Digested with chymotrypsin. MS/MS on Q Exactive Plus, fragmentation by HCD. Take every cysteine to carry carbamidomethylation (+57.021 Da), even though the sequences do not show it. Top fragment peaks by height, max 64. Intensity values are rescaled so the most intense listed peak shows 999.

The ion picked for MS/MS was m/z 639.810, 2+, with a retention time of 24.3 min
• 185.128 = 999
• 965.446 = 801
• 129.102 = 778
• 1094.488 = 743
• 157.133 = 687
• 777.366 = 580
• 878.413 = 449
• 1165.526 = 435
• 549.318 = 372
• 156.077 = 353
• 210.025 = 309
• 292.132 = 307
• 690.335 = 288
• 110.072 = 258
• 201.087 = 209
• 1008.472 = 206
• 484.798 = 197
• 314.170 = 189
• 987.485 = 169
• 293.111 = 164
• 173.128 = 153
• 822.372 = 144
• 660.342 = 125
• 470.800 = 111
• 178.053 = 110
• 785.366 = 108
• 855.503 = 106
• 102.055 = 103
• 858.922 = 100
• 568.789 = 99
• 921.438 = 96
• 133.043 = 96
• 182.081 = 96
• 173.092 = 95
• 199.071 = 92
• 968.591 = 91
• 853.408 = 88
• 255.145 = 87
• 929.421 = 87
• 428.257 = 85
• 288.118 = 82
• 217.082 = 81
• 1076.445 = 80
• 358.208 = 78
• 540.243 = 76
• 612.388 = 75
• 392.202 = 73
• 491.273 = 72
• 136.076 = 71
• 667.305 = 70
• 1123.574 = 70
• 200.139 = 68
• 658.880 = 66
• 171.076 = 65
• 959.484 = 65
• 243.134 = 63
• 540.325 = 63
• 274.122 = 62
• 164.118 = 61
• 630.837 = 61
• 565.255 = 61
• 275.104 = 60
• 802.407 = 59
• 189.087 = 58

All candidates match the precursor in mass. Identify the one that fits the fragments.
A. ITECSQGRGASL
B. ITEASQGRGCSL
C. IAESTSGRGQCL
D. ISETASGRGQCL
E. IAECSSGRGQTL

C, which is IAESTSGRGQCL.

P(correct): 99%
Peak annotations:
- 102.055: Imm-E
- 133.043: Imm-C(cam)
- 157.133: a2
- 171.076: ST-18 internal
- 173.092: AE-28 internal
- 185.128: b2
- 189.087: ST internal
- 199.071: ES-18 internal
- 201.087: AE internal
- 217.082: ES internal
- 274.122: y2-18
- 288.118: AES internal
- 292.132: y2
- 314.170: b3
- 565.255: b11-18(2+)
- 690.335: y6
- 777.366: y7
- 802.407: b8
- 878.413: y8
- 959.484: a10
- 965.446: y9
- 987.485: b10
- 1094.488: y10
- 1165.526: y11